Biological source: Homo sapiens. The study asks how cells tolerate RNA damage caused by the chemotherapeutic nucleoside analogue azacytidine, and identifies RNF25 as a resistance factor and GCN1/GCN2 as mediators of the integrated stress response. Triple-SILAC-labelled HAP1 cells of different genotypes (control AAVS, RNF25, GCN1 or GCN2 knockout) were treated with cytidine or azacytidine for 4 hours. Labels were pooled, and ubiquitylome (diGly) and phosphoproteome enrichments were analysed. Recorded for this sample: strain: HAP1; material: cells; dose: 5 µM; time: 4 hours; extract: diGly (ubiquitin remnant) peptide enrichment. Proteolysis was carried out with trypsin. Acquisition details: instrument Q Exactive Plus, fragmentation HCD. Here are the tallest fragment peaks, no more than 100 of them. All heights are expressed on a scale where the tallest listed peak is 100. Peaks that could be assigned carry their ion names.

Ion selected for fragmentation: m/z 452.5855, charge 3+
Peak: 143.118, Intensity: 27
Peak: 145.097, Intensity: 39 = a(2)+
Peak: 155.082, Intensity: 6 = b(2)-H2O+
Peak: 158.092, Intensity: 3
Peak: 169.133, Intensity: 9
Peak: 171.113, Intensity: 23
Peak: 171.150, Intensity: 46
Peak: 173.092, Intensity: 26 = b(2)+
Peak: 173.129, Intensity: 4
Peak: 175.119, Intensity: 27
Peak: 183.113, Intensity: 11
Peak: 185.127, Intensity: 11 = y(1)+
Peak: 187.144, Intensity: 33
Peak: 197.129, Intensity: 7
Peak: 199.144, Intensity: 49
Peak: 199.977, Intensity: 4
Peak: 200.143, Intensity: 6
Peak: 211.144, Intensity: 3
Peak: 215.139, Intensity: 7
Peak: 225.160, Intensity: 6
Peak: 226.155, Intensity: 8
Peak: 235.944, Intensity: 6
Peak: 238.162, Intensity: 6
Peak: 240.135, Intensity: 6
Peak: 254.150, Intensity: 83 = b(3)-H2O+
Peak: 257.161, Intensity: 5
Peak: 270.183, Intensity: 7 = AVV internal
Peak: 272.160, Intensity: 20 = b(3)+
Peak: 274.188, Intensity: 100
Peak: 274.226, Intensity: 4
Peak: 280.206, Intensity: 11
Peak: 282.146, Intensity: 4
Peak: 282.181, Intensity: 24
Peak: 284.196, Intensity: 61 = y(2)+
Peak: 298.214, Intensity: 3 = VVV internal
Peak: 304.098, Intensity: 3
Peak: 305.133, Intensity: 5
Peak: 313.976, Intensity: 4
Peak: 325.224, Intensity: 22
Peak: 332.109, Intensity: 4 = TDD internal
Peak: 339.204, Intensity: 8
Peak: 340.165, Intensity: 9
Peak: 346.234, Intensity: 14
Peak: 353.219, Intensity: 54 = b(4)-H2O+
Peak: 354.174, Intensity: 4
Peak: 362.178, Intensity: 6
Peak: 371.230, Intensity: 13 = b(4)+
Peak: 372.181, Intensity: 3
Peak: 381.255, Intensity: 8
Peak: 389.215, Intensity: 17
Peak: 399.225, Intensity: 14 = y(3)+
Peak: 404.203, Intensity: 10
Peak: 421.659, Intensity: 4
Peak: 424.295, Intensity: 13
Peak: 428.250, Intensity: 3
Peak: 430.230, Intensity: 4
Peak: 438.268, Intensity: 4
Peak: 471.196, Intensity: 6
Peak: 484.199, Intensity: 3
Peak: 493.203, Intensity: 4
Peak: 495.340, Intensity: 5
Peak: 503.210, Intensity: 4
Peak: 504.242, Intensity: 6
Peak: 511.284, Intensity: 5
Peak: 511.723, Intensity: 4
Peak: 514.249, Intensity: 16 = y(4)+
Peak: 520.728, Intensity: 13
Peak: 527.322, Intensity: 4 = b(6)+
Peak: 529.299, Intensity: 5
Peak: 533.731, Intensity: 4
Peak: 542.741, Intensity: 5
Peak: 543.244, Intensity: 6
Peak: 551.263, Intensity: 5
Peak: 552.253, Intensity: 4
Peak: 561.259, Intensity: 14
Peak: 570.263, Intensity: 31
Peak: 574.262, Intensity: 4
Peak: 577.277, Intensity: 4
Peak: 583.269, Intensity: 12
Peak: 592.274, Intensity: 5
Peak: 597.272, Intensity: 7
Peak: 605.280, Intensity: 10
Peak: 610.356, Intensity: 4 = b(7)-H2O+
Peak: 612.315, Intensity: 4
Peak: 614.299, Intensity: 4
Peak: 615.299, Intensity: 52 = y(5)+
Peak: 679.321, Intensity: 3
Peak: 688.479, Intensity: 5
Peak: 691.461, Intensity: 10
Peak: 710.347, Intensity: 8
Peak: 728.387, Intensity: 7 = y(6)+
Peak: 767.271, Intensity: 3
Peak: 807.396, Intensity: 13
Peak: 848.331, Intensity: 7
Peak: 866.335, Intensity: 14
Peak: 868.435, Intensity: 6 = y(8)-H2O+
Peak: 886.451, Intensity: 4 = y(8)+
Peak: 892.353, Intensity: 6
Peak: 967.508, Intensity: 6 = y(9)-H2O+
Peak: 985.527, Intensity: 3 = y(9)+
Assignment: TAVVVGTITDDVR[Label:13C(6)15N(4)]
Posterior probability: 0.99
Mods: a heavy SILAC label on R13; Calculated monoisotopic mass: 1354.7332 Da; Intensity explained: 35%; Residues the ladder does not order: T1-A2